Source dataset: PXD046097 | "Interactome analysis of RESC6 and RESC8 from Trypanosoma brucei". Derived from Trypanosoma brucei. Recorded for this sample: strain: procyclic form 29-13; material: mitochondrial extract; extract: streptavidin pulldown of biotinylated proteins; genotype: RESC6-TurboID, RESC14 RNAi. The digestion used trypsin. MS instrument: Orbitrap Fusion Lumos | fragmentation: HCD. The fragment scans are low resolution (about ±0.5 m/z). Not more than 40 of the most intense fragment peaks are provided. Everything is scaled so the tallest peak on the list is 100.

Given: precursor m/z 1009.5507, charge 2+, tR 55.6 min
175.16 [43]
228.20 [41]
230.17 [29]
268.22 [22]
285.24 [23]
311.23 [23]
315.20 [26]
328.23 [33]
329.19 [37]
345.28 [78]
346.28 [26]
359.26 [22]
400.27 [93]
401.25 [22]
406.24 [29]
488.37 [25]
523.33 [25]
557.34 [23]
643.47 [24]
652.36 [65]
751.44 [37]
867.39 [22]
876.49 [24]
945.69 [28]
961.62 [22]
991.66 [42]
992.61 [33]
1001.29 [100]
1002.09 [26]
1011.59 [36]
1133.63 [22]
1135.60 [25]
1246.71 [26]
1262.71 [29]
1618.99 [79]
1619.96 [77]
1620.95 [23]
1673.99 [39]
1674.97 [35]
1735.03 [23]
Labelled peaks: 175.16 y1 | 345.28 y3 | 1618.99 y14 | 867.39 y15²⁺ | 945.69 y16²⁺ | 285.24 b2 | 400.27 b3 | 1673.99 b14 | 228.20 y2-H2O | 328.23 y3-NH3 | 268.22 b2-NH3 | 401.25 b3 iso1 | 1619.96 y14 iso1 | 1674.97 b14 iso1
Possible peptides: {"KRDPLLQFSLLC[Carbamidomethyl]SDVAR": 0.90}
Molecular formula: C88H148N26O26S
Calculated mass: 2017.0779 Da
Intensity explained: 44%
Backbone bonds with an ion: 5 of 16
Source protein: Prokaryotic-type class I peptide chain release factors domain-containing protein (Tb10.70.7440, Q38CG3)
Location: 318-334
Precursor neutral mass: 2017.087 Da
Stretches of unproven order: P4-D14, V15-A16